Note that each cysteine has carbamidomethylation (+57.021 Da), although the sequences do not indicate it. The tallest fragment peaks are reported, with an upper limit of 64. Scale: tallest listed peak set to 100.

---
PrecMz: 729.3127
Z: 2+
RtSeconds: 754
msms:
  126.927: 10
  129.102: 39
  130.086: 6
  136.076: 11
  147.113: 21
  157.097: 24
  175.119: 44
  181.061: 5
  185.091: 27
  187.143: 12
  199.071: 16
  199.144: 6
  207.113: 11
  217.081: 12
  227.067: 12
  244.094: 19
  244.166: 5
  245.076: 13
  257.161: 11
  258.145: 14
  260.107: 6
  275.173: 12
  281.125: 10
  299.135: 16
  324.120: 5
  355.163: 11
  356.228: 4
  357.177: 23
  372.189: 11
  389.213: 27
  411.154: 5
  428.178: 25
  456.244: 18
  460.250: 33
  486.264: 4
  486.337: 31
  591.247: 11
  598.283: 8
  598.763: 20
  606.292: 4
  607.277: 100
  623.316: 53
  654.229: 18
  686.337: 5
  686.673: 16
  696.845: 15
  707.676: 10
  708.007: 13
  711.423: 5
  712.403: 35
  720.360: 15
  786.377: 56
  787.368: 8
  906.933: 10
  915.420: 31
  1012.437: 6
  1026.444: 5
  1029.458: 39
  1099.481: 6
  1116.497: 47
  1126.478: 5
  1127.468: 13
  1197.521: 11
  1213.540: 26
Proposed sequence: EDPSNEYYANQK - very high
Modified residues: none
Elemental formula: C62H88N16O25
Mass error: +0.1 ppm
Backbone bonds with an ion: 10 of 11
Precursor neutral mass: 1456.611 Da
Assigned peaks: [(147.113, "y1"), (275.173, "y2"), (389.213, "y3"), (460.250, "y4"), (623.316, "y5"), (786.377, "y6"), (915.420, "y7"), (1029.458, "y8"), (1116.497, "y9"), (1213.540, "y10"), (607.277, "y10(2+)"), (245.076, "b2"), (129.102, "y1-H2O"), (130.086, "y1-NH3"), (257.161, "y2-H2O"), (258.145, "y2-NH3"), (372.189, "y3-NH3"), (606.292, "y5-NH3"), (1012.437, "y8-NH3"), (1099.481, "y9-NH3"), (598.763, "y10-NH3(2+)"), (227.067, "b2-H2O"), (324.120, "b3-H2O"), (411.154, "b4-H2O"), (654.229, "b6-H2O"), (217.081, "a2"), (157.097, "int PS-CO"), (185.091, "int PS"), (244.094, "int NE"), (281.125, "int PSN-H2O"), (299.135, "int PSN"), (428.178, "int PSNE"), (136.076, "immonium Y")]

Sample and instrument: Proteolysis: trypsin. Fragmentation by HCD.